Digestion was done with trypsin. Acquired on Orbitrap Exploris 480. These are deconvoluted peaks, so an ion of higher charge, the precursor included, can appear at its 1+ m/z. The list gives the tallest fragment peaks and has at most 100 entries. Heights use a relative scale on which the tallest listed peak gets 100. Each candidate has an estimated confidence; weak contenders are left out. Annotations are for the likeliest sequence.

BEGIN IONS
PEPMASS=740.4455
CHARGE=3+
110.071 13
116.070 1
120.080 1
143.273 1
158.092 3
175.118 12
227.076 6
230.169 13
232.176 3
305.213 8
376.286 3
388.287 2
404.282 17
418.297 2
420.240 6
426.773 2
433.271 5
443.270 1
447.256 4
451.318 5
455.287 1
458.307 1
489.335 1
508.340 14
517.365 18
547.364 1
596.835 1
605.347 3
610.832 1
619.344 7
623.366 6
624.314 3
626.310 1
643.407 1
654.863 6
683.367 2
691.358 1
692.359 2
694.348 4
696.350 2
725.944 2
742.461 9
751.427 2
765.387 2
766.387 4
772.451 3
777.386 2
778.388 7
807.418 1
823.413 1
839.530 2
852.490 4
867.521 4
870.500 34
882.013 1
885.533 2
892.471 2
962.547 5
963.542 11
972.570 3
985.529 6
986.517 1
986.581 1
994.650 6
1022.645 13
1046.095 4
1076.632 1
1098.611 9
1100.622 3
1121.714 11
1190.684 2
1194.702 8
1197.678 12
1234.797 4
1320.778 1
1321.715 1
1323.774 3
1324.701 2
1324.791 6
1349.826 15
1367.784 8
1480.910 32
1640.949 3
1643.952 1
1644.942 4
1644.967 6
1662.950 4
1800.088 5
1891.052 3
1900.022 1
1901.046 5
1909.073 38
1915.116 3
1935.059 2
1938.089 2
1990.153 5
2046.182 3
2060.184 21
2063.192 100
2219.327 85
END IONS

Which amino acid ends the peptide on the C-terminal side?
That is arginine (R).

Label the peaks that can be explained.
y1 175.118
y4 458.307
y8 870.500
y9 985.529
y10 1098.611
y11 1197.678
y13 1367.784
y14 1800.088
b1 420.240
b2 2+ 426.773
b3 2+ 455.287
b4 1022.645
b5 1121.714
b6 1234.797
b7 1349.826
b10 1662.950
y1-NH3 158.092
y8-H2O 852.490
b10-H2O 1644.942
a4 994.650
parent 2219.327
tag ion 305.213

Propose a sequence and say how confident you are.
[TMTpro]-DK[TMTpro]GIVLDEPSVVAIR
P(correct): 99%
Competing matches: none found

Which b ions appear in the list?
b1, b2, b3, b4, b5, b6, b7 and b10.

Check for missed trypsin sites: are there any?
1: after K2.

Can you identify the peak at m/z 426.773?
What appears at m/z 426.773 is b2 2+, namely the first 2 residues (DK), charge 2+.